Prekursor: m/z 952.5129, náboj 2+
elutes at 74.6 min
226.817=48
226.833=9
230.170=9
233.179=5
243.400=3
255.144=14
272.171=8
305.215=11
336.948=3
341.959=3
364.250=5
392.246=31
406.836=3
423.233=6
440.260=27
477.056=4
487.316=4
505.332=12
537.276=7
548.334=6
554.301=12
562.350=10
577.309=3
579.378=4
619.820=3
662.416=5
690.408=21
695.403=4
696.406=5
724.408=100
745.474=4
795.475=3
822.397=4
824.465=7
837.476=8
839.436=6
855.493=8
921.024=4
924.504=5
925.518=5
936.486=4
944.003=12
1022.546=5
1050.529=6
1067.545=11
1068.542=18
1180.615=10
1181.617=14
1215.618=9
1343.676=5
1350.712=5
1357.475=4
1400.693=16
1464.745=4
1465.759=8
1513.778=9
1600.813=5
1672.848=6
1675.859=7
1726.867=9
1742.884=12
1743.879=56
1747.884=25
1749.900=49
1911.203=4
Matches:
* (+304.21)-SLGQFN(+0.98)LDGINPAPR (0.70)
Peaks accounted for: y2 272.171, y4 440.260, y5 554.301, y7 724.408, y8 839.436, y10 1067.545, b1 392.246, b2 505.332, b3 562.350, b4 690.408, b5 837.476, b8 1180.615, b10 1350.712, y2-NH3 255.144, y4-NH3 423.233, y5-NH3 537.276, b2-H2O 487.316, a1 364.250, a4 662.416, prec-NH3²⁺ 944.003, cleaved tag 305.215, b8+i 1181.617

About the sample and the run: For digestion, trypsin was used. Recorded on Orbitrap Fusion Lumos.